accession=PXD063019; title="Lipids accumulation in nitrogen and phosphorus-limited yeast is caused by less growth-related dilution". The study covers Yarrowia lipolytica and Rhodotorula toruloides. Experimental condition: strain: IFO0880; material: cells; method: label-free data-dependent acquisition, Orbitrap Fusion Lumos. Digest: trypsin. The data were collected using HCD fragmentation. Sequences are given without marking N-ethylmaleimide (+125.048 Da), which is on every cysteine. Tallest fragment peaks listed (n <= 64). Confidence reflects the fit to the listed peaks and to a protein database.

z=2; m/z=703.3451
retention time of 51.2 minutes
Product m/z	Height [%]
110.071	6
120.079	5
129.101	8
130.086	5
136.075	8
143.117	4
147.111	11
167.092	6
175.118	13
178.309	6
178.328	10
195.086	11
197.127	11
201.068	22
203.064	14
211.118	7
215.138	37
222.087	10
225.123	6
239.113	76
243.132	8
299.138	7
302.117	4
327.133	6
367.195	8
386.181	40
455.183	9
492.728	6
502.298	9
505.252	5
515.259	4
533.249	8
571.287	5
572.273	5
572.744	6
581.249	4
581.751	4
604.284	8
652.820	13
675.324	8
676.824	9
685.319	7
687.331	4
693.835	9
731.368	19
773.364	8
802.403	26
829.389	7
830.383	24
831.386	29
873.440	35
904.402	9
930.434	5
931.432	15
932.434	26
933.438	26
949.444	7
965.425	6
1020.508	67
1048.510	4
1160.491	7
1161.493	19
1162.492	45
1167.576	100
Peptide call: THFFAAGGDLVDR - very high, 99%
Calculated mass: 1404.6786 Da; Share of listed intensity explained: 47%; Bond coverage: 8 of 12; Neutral mass: 1404.676 Da; Residues the ladder does not order: G7-D9, L10-D12
Fragment ions: 175.118 -> y1 | 502.298 -> y4 | 731.368 -> y7 | 802.403 -> y8 | 873.440 -> y9 | 1020.508 -> y10 | 1167.576 -> y11 | 652.820 -> y12(2+) | 239.113 -> b2 | 386.181 -> b3 | 533.249 -> b4 | 604.284 -> b5 | 675.324 -> b6 | 211.118 -> a2 | 505.252 -> a4 | 110.071 -> imm(H) | 120.079 -> imm(F)